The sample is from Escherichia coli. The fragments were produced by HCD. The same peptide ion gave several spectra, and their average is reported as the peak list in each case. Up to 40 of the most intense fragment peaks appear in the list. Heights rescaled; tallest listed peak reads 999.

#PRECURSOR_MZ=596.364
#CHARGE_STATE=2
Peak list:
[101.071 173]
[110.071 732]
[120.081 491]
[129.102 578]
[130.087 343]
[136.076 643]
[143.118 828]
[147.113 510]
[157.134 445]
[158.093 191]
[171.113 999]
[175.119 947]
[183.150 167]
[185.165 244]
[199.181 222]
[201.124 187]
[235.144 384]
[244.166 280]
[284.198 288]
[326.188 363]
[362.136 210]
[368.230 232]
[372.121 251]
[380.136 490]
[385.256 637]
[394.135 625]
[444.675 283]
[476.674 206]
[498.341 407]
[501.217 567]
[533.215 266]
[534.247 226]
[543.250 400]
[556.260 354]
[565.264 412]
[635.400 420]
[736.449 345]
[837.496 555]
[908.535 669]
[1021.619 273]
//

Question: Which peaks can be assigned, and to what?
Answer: y1 +R = 175.119 | y3 +PL = 385.256 | y4 +L = 498.341 | y5 +H = 635.400 | y6 +T = 736.449 | y7 +T = 837.496 | y8 +A = 908.535 | y9 +L = 1021.619 | b2 +VA = 171.113 | b3 +L = 284.198 | y1-NH3 = 158.093 | y3-NH3 = 368.230 | a2 = 143.118 | immonium H = 110.071

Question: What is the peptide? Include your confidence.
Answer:
#1 VALATTHLPLR	high, 99%

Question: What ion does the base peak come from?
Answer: m/z 171.113 represents b2, namely the first 2 residues (VA), charge 1+.

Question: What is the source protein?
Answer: 4-hydroxythreonine-4-phosphate dehydrogenase (pdxA, P19624), residues 160 to 170.

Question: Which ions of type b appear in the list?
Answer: b2 and b3.